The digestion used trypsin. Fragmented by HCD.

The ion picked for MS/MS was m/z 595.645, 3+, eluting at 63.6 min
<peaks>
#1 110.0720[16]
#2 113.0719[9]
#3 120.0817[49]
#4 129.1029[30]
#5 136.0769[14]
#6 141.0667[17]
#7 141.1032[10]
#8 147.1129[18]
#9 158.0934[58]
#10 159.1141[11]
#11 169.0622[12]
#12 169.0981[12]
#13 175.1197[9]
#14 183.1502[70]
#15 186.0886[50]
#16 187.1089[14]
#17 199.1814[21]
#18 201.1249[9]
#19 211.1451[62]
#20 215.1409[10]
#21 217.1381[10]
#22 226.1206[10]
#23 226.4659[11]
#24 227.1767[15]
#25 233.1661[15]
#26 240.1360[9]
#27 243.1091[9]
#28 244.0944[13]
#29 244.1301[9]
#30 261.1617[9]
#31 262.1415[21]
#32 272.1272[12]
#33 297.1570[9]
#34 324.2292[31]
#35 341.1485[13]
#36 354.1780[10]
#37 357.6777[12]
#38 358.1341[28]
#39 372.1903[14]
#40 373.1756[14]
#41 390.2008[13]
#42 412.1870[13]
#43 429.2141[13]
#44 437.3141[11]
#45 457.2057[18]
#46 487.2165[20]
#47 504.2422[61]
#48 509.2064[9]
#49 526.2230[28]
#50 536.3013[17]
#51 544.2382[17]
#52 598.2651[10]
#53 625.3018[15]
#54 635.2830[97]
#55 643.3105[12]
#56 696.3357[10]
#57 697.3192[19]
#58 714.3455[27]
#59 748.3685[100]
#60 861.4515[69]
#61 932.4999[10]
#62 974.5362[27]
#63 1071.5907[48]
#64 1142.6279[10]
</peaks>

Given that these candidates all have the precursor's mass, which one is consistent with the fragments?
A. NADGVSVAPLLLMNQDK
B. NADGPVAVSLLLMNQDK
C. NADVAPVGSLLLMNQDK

Option A.

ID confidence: firm
Assignments:
- y1-H2O, 129.1029
- internal AP-CO, 141.1032
- y1, 147.1129
- a2, 158.0934
- internal VS-CO, 159.1141
- b2-NH3, 169.0622
- internal AP, 169.0981
- internal PL-CO, 183.1502
- b2, 186.0886
- internal VS, 187.1089
- internal LL-CO, 199.1814
- internal PL, 211.1451
- internal LL, 227.1767
- internal NQ, 243.1091
- internal QD, 244.0944
- y2-H2O, 244.1301
- y2, 262.1415
- internal DGV, 272.1272
- internal PLL, 324.2292
- b4, 358.1341
- y3-H2O, 372.1903
- y3-NH3, 373.1756
- y3, 390.2008
- a5, 429.2141
- internal PLLL, 437.3141
- b5, 457.2057
- y4-NH3, 487.2165
- y4, 504.2422
- b6-H2O, 526.2230
- y9++, 536.3013
- b6, 544.2382
- b7-H2O, 625.3018
- y5, 635.2830
- b7, 643.3105
- b8-H2O, 696.3357
- b8-NH3, 697.3192
- b8, 714.3455
- y6, 748.3685
- y7, 861.4515
- y8, 974.5362
- y9, 1071.5907
- y10, 1142.6279